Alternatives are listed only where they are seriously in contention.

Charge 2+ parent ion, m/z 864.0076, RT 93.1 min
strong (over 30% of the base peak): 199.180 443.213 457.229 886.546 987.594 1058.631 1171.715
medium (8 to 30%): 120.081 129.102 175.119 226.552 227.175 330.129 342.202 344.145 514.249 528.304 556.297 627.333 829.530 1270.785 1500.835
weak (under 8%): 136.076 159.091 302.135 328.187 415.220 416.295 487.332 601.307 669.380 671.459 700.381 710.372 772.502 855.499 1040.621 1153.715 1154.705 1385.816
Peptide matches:
1) IIDDVLATGGTALALKR (confidence 99%)
Modified residues: none
Formula: C76H135N21O24
Precursor error: +1.0 ppm
Protein: Adenine phosphoribosyltransferase (apt, H9UDI3)
Residues: 116-132
Taxon: Fervidobacterium pennivorans
Ions assigned:
| m/z | ion |
|---|---|
| 175.119 | y1 |
| 416.295 | y3 |
| 487.332 | y4 |
| 671.459 | y6 |
| 772.502 | y7 |
| 829.530 | y8 |
| 886.546 | y9 |
| 987.594 | y10 |
| 1058.631 | y11 |
| 1171.715 | y12 |
| 1270.785 | y13 |
| 1385.816 | y14 |
| 1500.835 | y15 |
| 227.175 | b2 |
| 342.202 | b3 |
| 457.229 | b4 |
| 556.297 | b5 |
| 669.380 | b6 |
| 1040.621 | y11-H2O |
| 199.180 | a2 |
| 528.304 | a5 |
| 855.499 | p-NH3++ |
| 328.187 | internal-DVL |
| 330.129 | internal-DDV |
| 344.145 | internal-IDD |
| 443.213 | internal-IDDV |

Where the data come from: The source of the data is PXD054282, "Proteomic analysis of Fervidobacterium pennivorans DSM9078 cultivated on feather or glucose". The material is from Fervidobacterium pennivorans DSM 9078. Recorded for this sample: strain: DSM 9078; genome: CP003260. Protein cleavage by trypsin. Instrument: Orbitrap Exploris 480.